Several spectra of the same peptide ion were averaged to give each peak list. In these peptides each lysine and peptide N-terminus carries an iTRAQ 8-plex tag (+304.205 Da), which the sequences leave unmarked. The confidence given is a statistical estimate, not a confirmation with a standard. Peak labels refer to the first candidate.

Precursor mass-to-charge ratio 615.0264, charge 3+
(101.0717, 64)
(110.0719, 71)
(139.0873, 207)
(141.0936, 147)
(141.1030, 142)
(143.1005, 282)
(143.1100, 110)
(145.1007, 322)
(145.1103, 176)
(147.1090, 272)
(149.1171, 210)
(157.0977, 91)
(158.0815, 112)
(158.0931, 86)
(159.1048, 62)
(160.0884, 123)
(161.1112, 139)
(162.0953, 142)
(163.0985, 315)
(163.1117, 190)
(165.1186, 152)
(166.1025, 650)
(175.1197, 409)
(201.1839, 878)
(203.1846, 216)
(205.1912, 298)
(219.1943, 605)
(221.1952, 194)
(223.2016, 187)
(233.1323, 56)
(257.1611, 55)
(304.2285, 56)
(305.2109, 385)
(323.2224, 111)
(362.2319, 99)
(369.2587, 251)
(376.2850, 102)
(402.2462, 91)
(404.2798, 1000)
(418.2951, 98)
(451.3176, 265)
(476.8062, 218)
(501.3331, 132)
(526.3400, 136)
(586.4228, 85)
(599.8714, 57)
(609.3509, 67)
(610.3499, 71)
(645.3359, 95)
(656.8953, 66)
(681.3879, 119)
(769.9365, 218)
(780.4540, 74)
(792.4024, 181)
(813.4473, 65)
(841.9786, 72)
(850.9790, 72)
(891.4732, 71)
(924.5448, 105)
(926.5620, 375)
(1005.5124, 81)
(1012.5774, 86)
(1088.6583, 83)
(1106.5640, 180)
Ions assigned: y1 at 175.1197, y3 at 402.2462, y5 at 645.3359, y6 at 792.4024, y7 at 891.4732, y8 at 1005.5124, y9 at 1106.5640, b1++ at 369.2587, b3++ at 476.8062, b4++ at 526.3400, b5++ at 599.8714, b6++ at 656.8953, y1-NH3 at 158.0931, y2-NH3 at 257.1611, p-NH3+++ at 609.3509, Imm-Q at 101.0717, intact tag at 305.2109
Leading candidate: KTNVFNEQVR
Confidence: 99%
PTMs: only the fixed ones | Theoretical neutral mass: 1842.0573 Da | Explained intensity: 21% | Backbone bonds with an ion: 8 of 9 | Protein: Cell division protein FtsX (ftsX, P0AC30) | Species: Escherichia coli | Order taken from the database: Q8-V9

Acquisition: Organism(s): Escherichia coli. Fragmentation used: HCD.